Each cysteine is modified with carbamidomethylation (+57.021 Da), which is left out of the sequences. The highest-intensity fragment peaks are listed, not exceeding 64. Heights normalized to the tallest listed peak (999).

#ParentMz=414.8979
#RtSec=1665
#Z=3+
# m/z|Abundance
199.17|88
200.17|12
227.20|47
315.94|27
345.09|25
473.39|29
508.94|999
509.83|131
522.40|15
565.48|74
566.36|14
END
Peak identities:
473.39	y8 2+
508.94	y9 2+
565.48	y10 2+
227.20	b2
199.17	a2
Assignment: IIAEADGERLR
Certainty: 90%
Chemical formula: C52H91N17O18; Theoretical neutral mass: 1241.6728 Da; Mass error: -0.7 ppm; Cleavages seen: 3 of 10; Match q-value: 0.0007; Neutral mass: 1241.672 Da; Order not fixed by the main ion series: E4-R11

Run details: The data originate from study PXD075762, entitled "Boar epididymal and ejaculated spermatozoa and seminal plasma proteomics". Sampled organism(s): Sus scrofa domesticus. Sample details: strain: Pietrain; material: ejaculated spermatozoa; health: mature fertile; fraction: gel band 3; extract: SDS extraction, SDS-PAGE in-gel tryptic digest. Protease for the digest: trypsin. The fragmentation method was CID, and the measurements were made on LTQ Orbitrap Velos. Fragment m/z values are accurate only to about 0.5.